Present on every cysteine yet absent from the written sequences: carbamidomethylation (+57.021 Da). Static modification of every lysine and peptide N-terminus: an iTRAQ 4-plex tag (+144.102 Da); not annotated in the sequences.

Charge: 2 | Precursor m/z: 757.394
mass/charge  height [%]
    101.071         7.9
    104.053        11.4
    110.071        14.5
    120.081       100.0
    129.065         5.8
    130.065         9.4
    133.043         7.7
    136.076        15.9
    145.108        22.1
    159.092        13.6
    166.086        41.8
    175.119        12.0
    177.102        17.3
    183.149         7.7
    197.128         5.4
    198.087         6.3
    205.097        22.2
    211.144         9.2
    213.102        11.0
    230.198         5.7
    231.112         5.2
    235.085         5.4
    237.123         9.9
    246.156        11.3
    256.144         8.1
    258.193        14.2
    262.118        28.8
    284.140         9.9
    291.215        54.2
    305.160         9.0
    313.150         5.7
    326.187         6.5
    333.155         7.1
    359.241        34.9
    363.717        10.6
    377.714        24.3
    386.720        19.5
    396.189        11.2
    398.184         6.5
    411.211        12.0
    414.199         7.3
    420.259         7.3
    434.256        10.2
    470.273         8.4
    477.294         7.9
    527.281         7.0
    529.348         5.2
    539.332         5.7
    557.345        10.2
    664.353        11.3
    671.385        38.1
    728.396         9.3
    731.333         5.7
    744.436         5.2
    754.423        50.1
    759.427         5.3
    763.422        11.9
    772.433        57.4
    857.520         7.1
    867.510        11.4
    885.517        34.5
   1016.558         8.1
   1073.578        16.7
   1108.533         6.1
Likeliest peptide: TLPTNTLMGFGAF [99%]
Mods: only the fixed ones
Bond coverage: 10 of 12
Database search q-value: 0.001
Protein match: Long-chain-fatty-acid--CoA ligase 1 (Acsl1, P41216)
Protein positions: 24-36
Neutral mass: 1512.773 Da
Termini: one end was not made by the enzyme
Peaks accounted for:
ion	m/z
imm. F	120.081
b6+	772.433
b6-H2O+	754.423
y1+	166.086
b5+	671.385
b2+	359.241
b7+	885.517
int(GFG)	262.118
int(GF)	205.097
tag ion	145.108
int(GF-CO)	177.102
b9+	1073.578
b7-H2O+	867.510
imm. M	104.053
b1+	246.156
b4+	557.345
y2+	237.123
int(LP)	211.144
b8+	1016.558
int(GA-CO)	101.071
int(LP-CO)	183.149
int(PTNT)	414.199
int(GFGA)	333.155
a7+	857.520
int(PTNTL)	527.281
int(GA)	129.065
int(PTN)	313.150
b4-H2O+	539.332
a4+	529.348
a6+	744.436

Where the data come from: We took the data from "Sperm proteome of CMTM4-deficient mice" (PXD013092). The biological source of the sample is Mus musculus. Sample details: material: sperm; itraq mix: Cmtm4 knockout and wild type. The digest was prepared with trypsin. Mass spectrometer used: Q Exactive.